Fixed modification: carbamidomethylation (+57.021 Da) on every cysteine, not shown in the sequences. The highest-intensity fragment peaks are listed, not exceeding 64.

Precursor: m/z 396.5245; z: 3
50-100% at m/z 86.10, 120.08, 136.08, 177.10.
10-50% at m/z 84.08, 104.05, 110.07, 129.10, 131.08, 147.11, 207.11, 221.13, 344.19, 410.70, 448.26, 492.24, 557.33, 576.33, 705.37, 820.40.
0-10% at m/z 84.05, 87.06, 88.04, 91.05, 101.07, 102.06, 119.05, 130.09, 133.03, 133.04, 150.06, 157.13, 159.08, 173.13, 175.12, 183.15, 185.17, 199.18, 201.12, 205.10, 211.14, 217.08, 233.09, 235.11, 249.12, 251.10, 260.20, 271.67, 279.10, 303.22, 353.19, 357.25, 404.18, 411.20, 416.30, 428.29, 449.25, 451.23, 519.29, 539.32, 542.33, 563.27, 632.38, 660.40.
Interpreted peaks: 147.11 is y1+ +K; 303.22 is y2+ +R; 416.30 is y3+ +L; 576.33 is y4+ +C; 705.37 is y5+ +E; 353.19 is y5++; 820.40 is y6+ +D; 410.70 is y6++; 492.24 is y7++ +Y; 205.10 is b2+ +GF; 129.10 is y1-H2O+; 130.09 is y1-NH3+; 344.19 is y5-H2O++; 177.10 is a2+; 251.10 is YD-CO internal; 279.10 is YD internal; 84.05 is immonium E-H2O; 84.08 is immonium K-NH3; 86.10 is immonium L/I; 88.04 is immonium D; 102.06 is immonium E; 120.08 is immonium F; 133.04 is immonium C(cam); 136.08 is immonium Y
Peptide: GFYDECLRK (confidence 0.99)
Modified residues: only the fixed ones | Chemical formula: C52H78N14O16S | Bond coverage: 7 of 8 | Specificity: one end was not made by the enzyme

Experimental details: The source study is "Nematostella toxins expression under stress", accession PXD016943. Organism(s): Nematostella vectensis. Digest: trypsin. Fragmentation was carried out by HCD, with Q Exactive as the instrument.